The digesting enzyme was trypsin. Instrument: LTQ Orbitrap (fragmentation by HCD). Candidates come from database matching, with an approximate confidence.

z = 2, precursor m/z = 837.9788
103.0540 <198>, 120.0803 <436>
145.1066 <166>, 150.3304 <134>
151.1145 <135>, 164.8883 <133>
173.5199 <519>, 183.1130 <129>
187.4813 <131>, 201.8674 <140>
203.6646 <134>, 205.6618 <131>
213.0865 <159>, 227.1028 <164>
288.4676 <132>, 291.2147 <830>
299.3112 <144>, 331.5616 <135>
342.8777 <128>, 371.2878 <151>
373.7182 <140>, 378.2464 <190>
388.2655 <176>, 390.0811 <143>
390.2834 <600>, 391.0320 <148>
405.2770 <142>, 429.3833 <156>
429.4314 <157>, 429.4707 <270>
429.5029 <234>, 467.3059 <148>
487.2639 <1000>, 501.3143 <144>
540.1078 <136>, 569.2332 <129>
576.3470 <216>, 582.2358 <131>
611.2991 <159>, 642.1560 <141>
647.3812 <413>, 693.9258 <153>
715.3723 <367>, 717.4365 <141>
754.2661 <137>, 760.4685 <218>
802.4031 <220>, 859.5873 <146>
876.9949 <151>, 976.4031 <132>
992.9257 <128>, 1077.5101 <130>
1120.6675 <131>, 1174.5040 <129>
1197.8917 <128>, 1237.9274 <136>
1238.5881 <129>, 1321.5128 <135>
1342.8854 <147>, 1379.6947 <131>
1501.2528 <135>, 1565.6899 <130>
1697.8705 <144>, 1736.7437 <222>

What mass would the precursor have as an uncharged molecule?
The expression (m/z − 1.00728) × 2 evaluates to 1673.943 Da.

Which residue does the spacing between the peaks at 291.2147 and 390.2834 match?
The peaks are 99.0687 apart, matching valine (V) with residue mass 99.0684.

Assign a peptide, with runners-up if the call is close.
[iTRAQ4plex]-NLDLDSIIAE[Carbamidomethyl]VK[iTRAQ4plex] [high]

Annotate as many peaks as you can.
291.2147 = y1 | 390.2834 = y2 | 487.2639 = b3 | 576.3470 = y3 | 647.3812 = y4 | 715.3723 = b5 | 760.4685 = y5 | 802.4031 = b6

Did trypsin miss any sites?
It has none.

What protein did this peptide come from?
Keratin, type II cytoskeletal 75 (KRT75, O95678), residues 313 to 324; the same sequence is also encoded elsewhere (other genes: 6).